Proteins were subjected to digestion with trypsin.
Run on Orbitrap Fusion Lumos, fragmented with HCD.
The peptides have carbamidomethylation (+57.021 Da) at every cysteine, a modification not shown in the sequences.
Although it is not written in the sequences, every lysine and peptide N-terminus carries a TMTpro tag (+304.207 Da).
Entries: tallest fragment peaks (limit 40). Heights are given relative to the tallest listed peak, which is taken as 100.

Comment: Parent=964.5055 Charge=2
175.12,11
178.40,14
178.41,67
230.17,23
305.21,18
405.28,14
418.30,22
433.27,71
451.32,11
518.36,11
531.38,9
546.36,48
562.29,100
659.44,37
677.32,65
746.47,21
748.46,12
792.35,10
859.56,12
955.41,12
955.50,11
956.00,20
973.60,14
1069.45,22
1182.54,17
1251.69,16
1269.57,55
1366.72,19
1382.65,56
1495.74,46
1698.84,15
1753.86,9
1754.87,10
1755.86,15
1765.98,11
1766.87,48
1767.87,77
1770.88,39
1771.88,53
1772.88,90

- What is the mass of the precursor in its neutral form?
  That works out to 1926.996 Da: (m/z − 1.00728) × 2.

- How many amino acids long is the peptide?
  A total of 15 residues.

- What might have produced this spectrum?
    QILSLNYDDSTAAGR [near certain, 99%]

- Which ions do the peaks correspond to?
  y1: 175.12
intact tag: 305.21
a1: 405.28
b1: 433.27
a2: 518.36
b2: 546.36
y6: 562.29
b3: 659.44
y7: 677.32
b4: 746.47
y8: 792.35
b5: 859.56
y9: 955.41
parent-H2O^2+: 955.50
parent-NH3^2+: 956.00
b6: 973.60
y10: 1069.45
y11: 1182.54
b8: 1251.69
y12: 1269.57
b9: 1366.72
y13: 1382.65
y14: 1495.74

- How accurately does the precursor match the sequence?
  Calculated m/z 964.5059 implies an error of -0.4 ppm.

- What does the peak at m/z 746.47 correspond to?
  The ion observed at m/z 746.47 is b4. It represents the first 4 residues (QILS), charge 1+.